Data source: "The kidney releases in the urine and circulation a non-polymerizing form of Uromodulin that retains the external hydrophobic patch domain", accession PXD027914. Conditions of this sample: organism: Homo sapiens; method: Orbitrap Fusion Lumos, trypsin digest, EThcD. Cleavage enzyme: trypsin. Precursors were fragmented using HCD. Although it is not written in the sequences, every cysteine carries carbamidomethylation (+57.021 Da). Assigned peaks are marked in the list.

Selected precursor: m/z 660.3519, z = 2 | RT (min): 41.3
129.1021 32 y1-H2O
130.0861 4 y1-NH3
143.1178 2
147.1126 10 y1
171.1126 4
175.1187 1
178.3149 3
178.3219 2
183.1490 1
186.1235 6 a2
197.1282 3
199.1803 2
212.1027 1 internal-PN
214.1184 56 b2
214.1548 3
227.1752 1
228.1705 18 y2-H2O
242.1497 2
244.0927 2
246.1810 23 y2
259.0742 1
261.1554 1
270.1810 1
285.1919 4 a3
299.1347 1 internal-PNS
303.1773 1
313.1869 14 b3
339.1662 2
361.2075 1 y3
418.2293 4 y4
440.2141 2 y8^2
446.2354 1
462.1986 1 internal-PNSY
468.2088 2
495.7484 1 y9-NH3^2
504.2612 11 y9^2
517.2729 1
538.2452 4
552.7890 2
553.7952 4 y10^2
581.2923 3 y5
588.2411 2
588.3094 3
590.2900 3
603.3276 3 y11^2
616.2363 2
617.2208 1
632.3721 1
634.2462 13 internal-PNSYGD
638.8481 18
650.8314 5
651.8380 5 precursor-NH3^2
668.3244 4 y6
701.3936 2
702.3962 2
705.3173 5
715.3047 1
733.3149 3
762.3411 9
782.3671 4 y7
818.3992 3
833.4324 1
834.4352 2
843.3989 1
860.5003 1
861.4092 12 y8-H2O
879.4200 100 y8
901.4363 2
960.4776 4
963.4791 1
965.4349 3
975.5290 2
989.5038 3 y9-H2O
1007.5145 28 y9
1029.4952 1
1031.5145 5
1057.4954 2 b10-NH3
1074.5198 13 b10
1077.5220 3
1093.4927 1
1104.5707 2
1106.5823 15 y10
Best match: (carb)-AVVKPNSYGDVK
Confidence in the match: 90%
Not ruled out: none in contention
Mods: carbamylation on the N-terminus
Precursor mass error: +0.9 ppm
Intensity explained: 75%
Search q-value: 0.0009
Precursor neutral mass: 1318.689 Da